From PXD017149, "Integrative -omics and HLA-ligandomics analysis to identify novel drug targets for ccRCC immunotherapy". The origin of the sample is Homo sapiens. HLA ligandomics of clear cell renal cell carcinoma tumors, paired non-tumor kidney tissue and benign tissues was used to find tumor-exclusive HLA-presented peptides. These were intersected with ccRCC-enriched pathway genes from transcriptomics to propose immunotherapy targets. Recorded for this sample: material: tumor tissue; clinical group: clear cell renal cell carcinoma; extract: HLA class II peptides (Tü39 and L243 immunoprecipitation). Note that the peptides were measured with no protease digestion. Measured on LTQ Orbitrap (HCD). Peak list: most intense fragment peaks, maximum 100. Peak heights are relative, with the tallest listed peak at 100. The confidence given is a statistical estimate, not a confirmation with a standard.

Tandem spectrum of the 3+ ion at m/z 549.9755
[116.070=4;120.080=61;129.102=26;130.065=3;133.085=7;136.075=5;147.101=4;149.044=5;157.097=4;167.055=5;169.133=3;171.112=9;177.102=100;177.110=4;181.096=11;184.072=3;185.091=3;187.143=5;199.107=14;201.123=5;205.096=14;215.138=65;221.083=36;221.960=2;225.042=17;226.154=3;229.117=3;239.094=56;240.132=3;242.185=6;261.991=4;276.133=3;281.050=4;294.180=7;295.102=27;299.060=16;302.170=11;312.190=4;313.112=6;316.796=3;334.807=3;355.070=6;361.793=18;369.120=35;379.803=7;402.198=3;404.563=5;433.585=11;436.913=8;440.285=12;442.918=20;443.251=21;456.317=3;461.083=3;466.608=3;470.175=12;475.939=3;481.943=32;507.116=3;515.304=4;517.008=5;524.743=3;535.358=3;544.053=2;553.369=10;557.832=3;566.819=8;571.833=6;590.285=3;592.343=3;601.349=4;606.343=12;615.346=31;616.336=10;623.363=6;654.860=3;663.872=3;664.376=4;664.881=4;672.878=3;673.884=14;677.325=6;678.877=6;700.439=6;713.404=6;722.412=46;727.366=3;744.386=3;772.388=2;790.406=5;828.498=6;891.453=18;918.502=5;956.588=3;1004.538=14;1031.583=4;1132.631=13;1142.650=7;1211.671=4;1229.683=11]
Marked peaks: 215.138 y2 +PV, 302.170 y3 +S, 744.386 y7, 891.453 y8 +F, 1004.538 y9 +I, 1132.631 y10 +K, 566.819 y10++, 623.363 y11++ +I, 722.412 y13++ +PT, 481.943 y13+++, 205.096 b2 +GF, 727.366 y7-NH3, 713.404 y13-H2O++, 571.833 b10-H2O++, 177.102 a2, 294.180 internal PTI-H2O, 312.190 internal PTI, 402.198 internal KGES, 440.285 internal PTIK, 456.317 internal TIKI, 553.369 internal PTIKI, 700.439 internal PTIKIF, 120.080 immonium F
Sequence: GFPTIKIFQKGESPV - 0.99
Elemental formula: C78H122N18O21
Mass error: +0.9 ppm
Intensity explained: 41%
Protein's organism: Homo sapiens
Observed mass: 1646.905 Da